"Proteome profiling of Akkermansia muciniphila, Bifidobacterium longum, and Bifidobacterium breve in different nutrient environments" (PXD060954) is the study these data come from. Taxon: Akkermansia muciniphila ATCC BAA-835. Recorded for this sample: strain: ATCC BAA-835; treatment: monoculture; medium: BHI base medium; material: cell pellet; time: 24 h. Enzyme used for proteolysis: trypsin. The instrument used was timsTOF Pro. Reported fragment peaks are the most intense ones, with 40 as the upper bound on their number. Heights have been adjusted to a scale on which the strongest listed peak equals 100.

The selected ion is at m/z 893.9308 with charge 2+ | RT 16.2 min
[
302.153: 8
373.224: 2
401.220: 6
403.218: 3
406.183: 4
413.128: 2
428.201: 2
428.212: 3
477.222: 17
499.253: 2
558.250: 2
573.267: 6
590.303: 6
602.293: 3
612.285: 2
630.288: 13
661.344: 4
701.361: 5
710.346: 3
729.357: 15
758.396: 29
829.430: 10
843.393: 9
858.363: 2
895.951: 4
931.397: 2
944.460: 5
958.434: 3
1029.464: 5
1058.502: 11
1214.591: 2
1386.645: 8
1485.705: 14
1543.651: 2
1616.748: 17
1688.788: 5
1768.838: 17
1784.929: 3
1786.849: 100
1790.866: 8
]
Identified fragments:
406.183  y3
477.222  y4
590.303  y5
661.344  y6
758.396  y7
829.430  y8
944.460  y9
1058.502  y10
1214.591  y12
1386.645  y14
1485.705  y15
1616.748  y16
302.153  b3
401.220  b4
573.267  b6
630.288  b7
729.357  b8
843.393  b9
958.434  b10
1029.464  b11
612.285  b7-H2O
373.224  a4
602.293  a7
701.361  a8
1786.849  parent
Ranked matches:
- VAMVGDGVNDAPALAC[Carbamidomethyl]AR (99%)
Elemental formula: C73H123N23O25S2; Calculated monoisotopic mass: 1785.8502 Da; Backbone bonds with an ion: 13 of 17; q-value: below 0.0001; From protein: Heavy metal translocating P-type ATPase (Amuc_0876, B2UQH4); Position in protein: 626-643; Species: Akkermansia muciniphila; Precursor neutral mass: 1785.847 Da; Order not shown by the fragments: V1-A2, G5-D6, C16-R18